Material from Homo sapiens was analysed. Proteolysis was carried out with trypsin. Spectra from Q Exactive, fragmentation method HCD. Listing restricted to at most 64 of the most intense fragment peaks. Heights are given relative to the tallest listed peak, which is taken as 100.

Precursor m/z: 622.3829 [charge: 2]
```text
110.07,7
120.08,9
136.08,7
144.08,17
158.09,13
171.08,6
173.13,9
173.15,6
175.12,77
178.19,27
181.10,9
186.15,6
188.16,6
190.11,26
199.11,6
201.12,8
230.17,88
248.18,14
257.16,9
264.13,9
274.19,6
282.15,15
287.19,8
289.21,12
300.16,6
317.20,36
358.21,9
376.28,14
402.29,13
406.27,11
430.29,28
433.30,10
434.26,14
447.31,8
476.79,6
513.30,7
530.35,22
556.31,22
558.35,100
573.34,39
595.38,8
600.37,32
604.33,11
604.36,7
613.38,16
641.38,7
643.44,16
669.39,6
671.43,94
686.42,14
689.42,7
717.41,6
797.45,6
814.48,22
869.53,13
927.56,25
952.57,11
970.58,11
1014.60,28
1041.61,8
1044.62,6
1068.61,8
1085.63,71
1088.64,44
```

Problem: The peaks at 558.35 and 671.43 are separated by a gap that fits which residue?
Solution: The spacing of 113.08 matches leucine or isoleucine (L/I), whose residue mass is 113.08.

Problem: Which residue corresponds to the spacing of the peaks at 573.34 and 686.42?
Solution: Gap 113.08: leucine or isoleucine (L/I), residue mass 113.08.

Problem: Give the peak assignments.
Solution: 175.12 -> y1 | 274.19 -> y2 | 573.34 -> y5 | 686.42 -> y6 | 814.48 -> y7 | 927.56 -> y8 | 317.20 -> b1 | 430.29 -> b2 | 558.35 -> b3 | 671.43 -> b4 | 869.53 -> b6 | 970.58 -> b7 | 158.09 -> y1-NH3 | 257.16 -> y2-NH3 | 358.21 -> y3-NH3 | 556.31 -> y5-NH3 | 669.39 -> y6-NH3 | 797.45 -> y7-NH3 | 952.57 -> b7-H2O | 289.21 -> a1 | 402.29 -> a2 | 530.35 -> a3 | 643.44 -> a4 | 613.38 -> parent-H2O^2+ | 173.13 -> int TV-CO | 181.10 -> int PT-H2O | 199.11 -> int PT | 201.12 -> int TV | 282.15 -> int PTT-H2O | 300.16 -> int PTT | 230.17 -> tag ion

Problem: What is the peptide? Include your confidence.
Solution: [+229.1629]-SIQLPTTVR
Conf.: confident, 99%
Alternatives: nothing close

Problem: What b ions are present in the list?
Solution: b1, b2, b3, b4, b6 and b7.

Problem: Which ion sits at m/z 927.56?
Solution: That peak, m/z 927.56, is y8: the last 8 residues (IQLPTTVR), charge 1+.

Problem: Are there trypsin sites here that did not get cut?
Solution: Missed sites: 0.

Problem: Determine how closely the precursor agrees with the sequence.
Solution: The error is +1.1 ppm relative to the theoretical m/z of 622.3822.